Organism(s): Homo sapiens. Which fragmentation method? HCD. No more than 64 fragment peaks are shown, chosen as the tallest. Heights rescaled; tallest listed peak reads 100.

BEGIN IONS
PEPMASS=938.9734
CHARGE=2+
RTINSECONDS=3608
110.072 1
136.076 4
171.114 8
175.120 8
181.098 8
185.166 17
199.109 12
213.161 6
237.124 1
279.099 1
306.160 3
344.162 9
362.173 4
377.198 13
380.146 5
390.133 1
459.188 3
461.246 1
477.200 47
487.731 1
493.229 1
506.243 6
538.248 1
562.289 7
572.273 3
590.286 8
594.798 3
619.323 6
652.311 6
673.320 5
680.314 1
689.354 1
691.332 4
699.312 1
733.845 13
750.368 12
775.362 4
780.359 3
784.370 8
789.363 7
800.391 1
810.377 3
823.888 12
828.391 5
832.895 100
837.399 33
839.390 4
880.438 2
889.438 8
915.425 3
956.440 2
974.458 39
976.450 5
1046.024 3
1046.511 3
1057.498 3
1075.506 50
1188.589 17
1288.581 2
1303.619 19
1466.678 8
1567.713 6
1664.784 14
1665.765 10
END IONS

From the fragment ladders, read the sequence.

Taking the precursor at m/z 938.9734 with its charge of 2+, we get a neutral mass of 1875.932 Da.

y series, read from the C-terminus, starting from water plus a proton (19.018):
y1 175.120: +156.102 = R
y2 306.160: +131.040 = M
y3 377.198: +71.038 = A
y4 506.243: +129.045 = E
y5 619.323: +113.080 = L/I
y6 750.368: +131.045 = M
y7 837.399: +87.031 = S
y8 974.458: +137.059 = H
y9 1075.506: +101.048 = T
y10 1188.589: +113.083 = L/I
y11 1303.619: +115.030 = D
y12 1466.678: +163.059 = Y
y14 1664.784: +198.106 = a gap that may be P + T (this step gives no order)
Delta (MH+ - last y): 212.16 = a gap that may be L/I + V (this step gives no order)

We read the b series from the N-terminus, starting from a proton (1.007):
b2 213.161: +212.154 = a gap that may be L/I + V (this step gives no order)
b ion 689.354: +476.193 = a stretch of undetermined residues

Reading, N- to C-terminus: [gap 212.154][gap 198.106]YDLTHSMLEAMR (unresolved stretches are given as masses). Leu and Ile weigh the same, so both are written L.

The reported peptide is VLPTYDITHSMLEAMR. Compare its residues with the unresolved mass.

VL weighs 212.152, for the gap of 212.154.
PT weighs 198.100, for the gap of 198.106.
Peptide mass: 1875.922 Da (calculated).

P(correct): 99%
Fragment matches: 110.072 = H immonium; 136.076 = Y immonium; 171.114 = int. PT-CO; 175.120 = y1; 181.098 = int. PT-H2O; 185.166 = a2; 199.109 = int. PT; 213.161 = b2; 279.099 = int. YD; 306.160 = y2; 344.162 = int. PTY-H2O; 362.173 = int. PTY; 377.198 = y3; 380.146 = int. TYD; 477.200 = int. PTYD; 487.731 = y8++; 493.229 = int. TYDI; 506.243 = y4; 590.286 = int. PTYDI; 594.798 = y10++; 619.323 = y5; 652.311 = y11++; 689.354 = b6; 691.332 = int. PTYDIT; 733.845 = y12++; 750.368 = y6; 775.362 = y13-H2O++; 784.370 = y13++; 823.888 = y14-H2O++; 832.895 = y14++; 837.399 = y7; 880.438 = y15-H2O++; 889.438 = y15++; 956.440 = y8-H2O; 974.458 = y8; 1057.498 = y9-H2O; 1075.506 = y9; 1188.589 = y10; 1303.619 = y11; 1466.678 = y12; 1664.784 = y14